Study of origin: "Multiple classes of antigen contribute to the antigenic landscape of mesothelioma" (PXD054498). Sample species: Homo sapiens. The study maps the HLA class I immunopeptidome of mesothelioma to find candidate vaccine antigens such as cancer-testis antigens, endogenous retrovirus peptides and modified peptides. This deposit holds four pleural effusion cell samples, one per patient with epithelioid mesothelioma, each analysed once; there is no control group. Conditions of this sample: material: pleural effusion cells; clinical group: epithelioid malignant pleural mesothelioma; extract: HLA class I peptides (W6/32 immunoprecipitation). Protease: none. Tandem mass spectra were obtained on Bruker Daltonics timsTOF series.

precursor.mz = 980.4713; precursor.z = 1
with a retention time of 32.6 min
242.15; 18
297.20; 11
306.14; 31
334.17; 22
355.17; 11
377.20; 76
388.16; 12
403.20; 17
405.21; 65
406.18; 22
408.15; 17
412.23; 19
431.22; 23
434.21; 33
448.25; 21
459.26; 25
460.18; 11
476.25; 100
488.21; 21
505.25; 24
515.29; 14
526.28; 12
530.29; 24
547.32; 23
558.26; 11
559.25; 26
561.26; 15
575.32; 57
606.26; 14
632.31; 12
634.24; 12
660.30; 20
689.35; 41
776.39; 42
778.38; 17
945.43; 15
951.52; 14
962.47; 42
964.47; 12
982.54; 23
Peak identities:
* 406.18 = y3 +NSW
* 505.25 = y4 +V
* 242.15 = b3 +AVA
* 405.21 = b4 +Y
* 476.25 = b5 +A
* 575.32 = b6 +V
* 689.35 = b7 +N
* 776.39 = b8 +S
* 388.16 = y3-H2O
* 488.21 = y4-NH3
* 558.26 = y5-H2O
* 559.25 = y5-NH3
* 448.25 = a5
* 547.32 = a6
* 962.47 = parent-H2O
* 306.14 = int(AYA)
* 334.17 = int(VAY)
Best match: AVAYAVNSW
Certainty: 99%
Calculated monoisotopic mass: 979.4763 Da
Precursor mass error: -12.6 ppm
Intensity explained: 56%
Bonds covered: 6 of 8
Organism: Homo sapiens
Neutral mass: 979.464 Da
Order not shown by the fragments: A1-A3